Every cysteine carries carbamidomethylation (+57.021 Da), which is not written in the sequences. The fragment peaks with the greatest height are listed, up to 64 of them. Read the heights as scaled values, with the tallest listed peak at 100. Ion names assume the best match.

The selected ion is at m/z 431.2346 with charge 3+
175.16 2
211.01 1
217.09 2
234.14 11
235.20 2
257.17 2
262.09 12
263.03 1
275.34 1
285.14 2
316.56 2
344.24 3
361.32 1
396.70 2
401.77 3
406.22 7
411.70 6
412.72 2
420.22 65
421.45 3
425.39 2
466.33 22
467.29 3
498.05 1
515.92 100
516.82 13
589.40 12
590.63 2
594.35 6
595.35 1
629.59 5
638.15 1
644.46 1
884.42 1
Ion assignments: 234.14: a2 | 257.17: y2-H2O | 262.09: b2 | 401.77: y7^2 | 425.39: p-H2O^3 | 466.33: y8^2 | 515.92: y9^2 | 589.40: y10^2 or b5
First choice: NFVEVALDEKK [near certain, 99%]
Molecular formula: C58H94N14O19
Calculated monoisotopic mass: 1290.6820 Da
Matched intensity: 55%
Backbone bonds with an ion: 3 of 10
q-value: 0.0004
Observed mass: 1290.682 Da

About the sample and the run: Sample source (organism): Magallana gigas. Conditions of this sample: material: gill mitochondria; extract: phosphoprotein-enriched mitochondrial proteins. Digestion enzyme: trypsin. Fragment masses are of low resolution, good to about 0.5 m/z.